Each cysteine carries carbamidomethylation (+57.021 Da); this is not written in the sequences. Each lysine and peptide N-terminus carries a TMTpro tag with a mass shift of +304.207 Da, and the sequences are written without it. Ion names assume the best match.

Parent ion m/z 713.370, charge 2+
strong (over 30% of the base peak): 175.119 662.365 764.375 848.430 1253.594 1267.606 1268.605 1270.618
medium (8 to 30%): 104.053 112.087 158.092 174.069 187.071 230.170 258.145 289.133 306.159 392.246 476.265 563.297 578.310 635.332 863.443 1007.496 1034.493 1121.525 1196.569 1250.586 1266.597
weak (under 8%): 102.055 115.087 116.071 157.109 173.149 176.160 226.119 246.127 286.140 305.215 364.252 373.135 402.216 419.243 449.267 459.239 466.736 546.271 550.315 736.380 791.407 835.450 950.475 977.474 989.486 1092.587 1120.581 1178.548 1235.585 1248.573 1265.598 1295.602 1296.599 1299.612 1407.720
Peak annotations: 102.055 = immonium E; 104.053 = immonium M; 112.087 = immonium R-NH3; 157.109 = y1-H2O; 158.092 = y1-NH3; 175.119 = y1; 187.071 = GE internal; 258.145 = SGL internal; 286.140 = GEV internal; 289.133 = y2-NH3; 305.215 = whole tag; 306.159 = y2; 364.252 = a1; 373.135 = GEGE internal; 392.246 = b1; 402.216 = y3-NH3; 419.243 = y3; 449.267 = b2; 459.239 = y4-NH3; 476.265 = y4; 546.271 = y5-NH3; 550.315 = a3; 563.297 = y5; 578.310 = b3; 635.332 = b4; 662.365 = y6; 736.380 = a5; 764.375 = b5; 791.407 = y7; 835.450 = a6; 848.430 = y8; 863.443 = b6; 950.475 = b7; 977.474 = y9; 989.486 = b8-H2O; 1007.496 = b8; 1034.493 = y10; 1092.587 = a9; 1120.581 = b9
Plausible peptides:
  SGEGEVSGLMR (prob. 99%)
Chemical formula: C52[13C]7H101N15[15N]2O21S; Calculated monoisotopic mass: 1424.7254 Da; Matched intensity: 51%; Protein match: Transcription intermediary factor 1-beta (TRIM28, Q13263); Residues: 473-483; Protein's organism: Homo sapiens; Residues the ladder does not order: none

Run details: The sample was prepared from Homo sapiens. The sample: strain: HepaRG. Proteins were digested with trypsin.